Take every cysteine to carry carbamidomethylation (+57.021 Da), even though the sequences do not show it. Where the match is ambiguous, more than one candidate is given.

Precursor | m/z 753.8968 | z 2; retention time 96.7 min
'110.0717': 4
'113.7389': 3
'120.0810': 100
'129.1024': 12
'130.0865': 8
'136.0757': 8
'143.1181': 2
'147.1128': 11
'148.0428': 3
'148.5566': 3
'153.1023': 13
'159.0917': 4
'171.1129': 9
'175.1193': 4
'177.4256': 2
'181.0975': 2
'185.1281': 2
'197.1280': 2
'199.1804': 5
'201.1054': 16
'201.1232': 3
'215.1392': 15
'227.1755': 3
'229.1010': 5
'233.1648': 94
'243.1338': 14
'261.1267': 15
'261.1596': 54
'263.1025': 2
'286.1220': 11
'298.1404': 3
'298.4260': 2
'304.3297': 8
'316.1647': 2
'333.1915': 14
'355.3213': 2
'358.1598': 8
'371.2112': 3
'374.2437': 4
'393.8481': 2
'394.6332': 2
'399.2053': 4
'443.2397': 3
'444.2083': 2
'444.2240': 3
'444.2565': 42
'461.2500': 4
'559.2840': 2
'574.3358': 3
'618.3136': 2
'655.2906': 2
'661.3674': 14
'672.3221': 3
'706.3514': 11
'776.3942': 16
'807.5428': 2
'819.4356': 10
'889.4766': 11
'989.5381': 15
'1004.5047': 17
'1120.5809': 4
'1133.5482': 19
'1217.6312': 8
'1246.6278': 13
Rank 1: FLLEDIDSLQWK
Estimated confidence: confident
PTMs: none; Precursor error: +1.6 ppm; Cleavages seen: 10 of 11
Peak annotations: 120.0810 [immonium F], 129.1024 [y1-H2O], 130.0865 [y1-NH3], 147.1128 [y1], 159.0917 [immonium W], 199.1804 [int. LL-CO], 201.1232 [int. SL], 215.1392 [int. LE-CO], 227.1755 [int. LL], 233.1648 [a2], 243.1338 [int. LE], 261.1596 [b2], 316.1647 [y2-NH3], 333.1915 [y2], 358.1598 [int. LED], 374.2437 [b3], 443.2397 [y3-H2O], 444.2083 [int. DSLQ], 444.2240 [y3-NH3], 461.2500 [y3], 574.3358 [y4], 618.3136 [b5], 661.3674 [y5], 776.3942 [y6], 889.4766 [y7], 1004.5047 [y8], 1133.5482 [y9], 1246.6278 [y10]

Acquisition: The digesting enzyme was trypsin. The instrument used was Q Exactive.